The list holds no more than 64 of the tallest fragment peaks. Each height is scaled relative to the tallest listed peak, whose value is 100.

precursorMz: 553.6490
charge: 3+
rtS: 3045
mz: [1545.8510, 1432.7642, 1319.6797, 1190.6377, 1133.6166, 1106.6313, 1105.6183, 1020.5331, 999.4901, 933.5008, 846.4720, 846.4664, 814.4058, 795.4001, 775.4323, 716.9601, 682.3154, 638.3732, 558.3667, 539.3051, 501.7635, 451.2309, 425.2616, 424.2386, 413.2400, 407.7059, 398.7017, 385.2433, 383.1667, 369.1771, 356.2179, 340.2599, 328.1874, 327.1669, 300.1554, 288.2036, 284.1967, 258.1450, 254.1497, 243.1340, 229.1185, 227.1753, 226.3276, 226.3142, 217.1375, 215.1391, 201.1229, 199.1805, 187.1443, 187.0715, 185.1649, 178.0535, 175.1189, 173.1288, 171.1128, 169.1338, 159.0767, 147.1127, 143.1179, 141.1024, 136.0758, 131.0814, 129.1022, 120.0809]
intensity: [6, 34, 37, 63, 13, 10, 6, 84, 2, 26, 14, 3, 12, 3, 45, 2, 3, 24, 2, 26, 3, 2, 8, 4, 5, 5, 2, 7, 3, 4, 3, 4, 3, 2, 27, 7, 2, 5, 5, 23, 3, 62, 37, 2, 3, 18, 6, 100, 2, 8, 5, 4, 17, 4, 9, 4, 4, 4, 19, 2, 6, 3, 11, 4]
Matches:
* LLLEGISSAHVNHLR [0.99]
Modifications: none | Formula: C73H123N23O21 | Mass error: -0.7 ppm | Explained intensity: 81% | Cleavages seen: 14 of 14 | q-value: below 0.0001 | Source protein: Endophilin-B2 (Sh3glb2, Q5PPJ9) | Location: 241-255 | Precursor neutral mass: 1657.925 Da
Fragment matches: {"199.1805": "a2", "1020.5331": "y9", "1190.6377": "y11", "227.1753": "b2", "775.4323": "y6", "1319.6797": "y12", "1432.7642": "y13", "300.1554": "int. LEG", "933.5008": "y8", "539.3051": "y4", "638.3732": "y5", "243.1340": "int. LE", "143.1179": "int. GI-CO", "215.1391": "int. LE-CO", "175.1189": "y1", "846.4720": "y7", "1133.6166": "y10", "171.1128": "int. GI", "425.2616": "y3", "187.0715": "int. EG", "288.2036": "y2", "201.1229": "int. IS", "1545.8510": "y14", "258.1450": "int. GIS", "413.2400": "int. LLEG", "340.2599": "b3", "159.0767": "int. SA", "173.1288": "int. IS-CO", "131.0814": "int. SA-CO", "356.2179": "int. LLE", "383.1667": "int. SSAH", "501.7635": "y9-H2O 2+"}

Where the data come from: The material is from Rattus norvegicus. Sample details: strain: Brown Norway; material: visual cortex; treatment: orchiectomy. The protease used was trypsin. The instrument used was Orbitrap Exploris 480.